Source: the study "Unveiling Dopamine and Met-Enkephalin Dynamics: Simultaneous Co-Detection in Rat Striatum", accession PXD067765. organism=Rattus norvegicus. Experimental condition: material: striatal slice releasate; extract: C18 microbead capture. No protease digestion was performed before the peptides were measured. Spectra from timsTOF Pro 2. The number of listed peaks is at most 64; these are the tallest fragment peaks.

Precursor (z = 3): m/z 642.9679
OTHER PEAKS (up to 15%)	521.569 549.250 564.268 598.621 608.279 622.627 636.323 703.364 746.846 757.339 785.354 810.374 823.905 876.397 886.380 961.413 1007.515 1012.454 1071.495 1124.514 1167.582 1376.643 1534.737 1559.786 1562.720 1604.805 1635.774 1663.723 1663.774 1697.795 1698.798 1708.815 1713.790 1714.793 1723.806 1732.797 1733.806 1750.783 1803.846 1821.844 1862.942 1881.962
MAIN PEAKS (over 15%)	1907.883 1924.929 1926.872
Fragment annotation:
y7 785.354
y15 1698.798
b6 757.339
b7 886.380
b9 1071.495
b12 1376.643
b13 1562.720
b14 1663.774
b15 1750.783
b16 1821.844
b10-H2O 1124.514
b15-H2O 1732.797
a13 1534.737
a14 1635.774
precursor 1926.872
Rank 1: (ac)-ADERKDEGKAPHWTSAS
How sure: very high
PTMs: acetylation on the N-terminus
Molecular formula: C81H123N25O30
Calculated monoisotopic mass: 1925.8868 Da
Share of listed intensity explained: 61%
Bonds covered: 10 of 16
Protein: Microtubule-associated protein 2 (Map2, P15146)
Protein positions: 2-18
Species: Rattus norvegicus
Observed mass: 1925.882 Da